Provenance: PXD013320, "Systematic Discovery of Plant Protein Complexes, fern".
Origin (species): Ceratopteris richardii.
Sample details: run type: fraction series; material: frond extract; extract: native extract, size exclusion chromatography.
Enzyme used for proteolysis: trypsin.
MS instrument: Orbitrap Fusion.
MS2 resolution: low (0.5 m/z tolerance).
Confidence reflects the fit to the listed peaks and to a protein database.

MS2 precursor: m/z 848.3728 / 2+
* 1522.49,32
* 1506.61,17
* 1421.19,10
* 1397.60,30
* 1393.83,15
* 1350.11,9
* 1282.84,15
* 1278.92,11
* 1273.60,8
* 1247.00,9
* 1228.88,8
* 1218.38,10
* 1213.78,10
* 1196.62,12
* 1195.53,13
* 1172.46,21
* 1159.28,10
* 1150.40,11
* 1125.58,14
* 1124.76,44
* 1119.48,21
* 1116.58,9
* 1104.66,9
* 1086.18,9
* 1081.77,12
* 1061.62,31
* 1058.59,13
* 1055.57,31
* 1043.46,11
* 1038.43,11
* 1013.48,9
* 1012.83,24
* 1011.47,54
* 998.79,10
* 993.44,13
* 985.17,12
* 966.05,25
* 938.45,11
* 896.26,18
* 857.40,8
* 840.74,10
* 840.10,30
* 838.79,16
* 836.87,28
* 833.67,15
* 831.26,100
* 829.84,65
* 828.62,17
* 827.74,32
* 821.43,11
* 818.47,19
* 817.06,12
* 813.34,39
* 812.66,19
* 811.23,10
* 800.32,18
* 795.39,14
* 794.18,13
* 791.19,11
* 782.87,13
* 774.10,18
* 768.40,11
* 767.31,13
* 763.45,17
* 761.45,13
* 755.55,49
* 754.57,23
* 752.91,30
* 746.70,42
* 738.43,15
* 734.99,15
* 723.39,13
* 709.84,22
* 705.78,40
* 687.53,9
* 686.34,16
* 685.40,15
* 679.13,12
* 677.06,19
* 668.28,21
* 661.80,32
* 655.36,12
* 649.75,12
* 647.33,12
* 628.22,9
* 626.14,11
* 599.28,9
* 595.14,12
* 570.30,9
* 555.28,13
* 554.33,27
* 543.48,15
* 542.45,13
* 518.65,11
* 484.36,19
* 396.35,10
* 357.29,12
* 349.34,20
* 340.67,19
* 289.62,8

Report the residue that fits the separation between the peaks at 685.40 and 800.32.
The spacing comes out at 114.92. That corresponds to aspartate (D), residue mass 115.03.

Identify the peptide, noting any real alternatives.
DALNSAIDEEMSADSK
Reliability: 99%

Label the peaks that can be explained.
* 349.34 = y(3)
* 767.31 = y(7)
* 896.26 = y(8)
* 1011.47 = y(9)
* 1124.76 = y(10)
* 1195.53 = y(11)
* 755.55 = y(14)(2+)
* 685.40 = b(7)
* 800.32 = b(8)
* 1058.59 = b(10)
* 554.33 = b(6)-H2O
* 668.28 = b(7)-NH3
* 1172.46 = b(11)-NH3
* 1125.58 = y(10)+i
* 1196.62 = y(11)+i

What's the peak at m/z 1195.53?
m/z 1195.53 represents y(11), namely the last 11 residues (AIDEEMSADSK), charge 1+.

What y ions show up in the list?
y3, y7, y8, y9, y10, y11 and y14.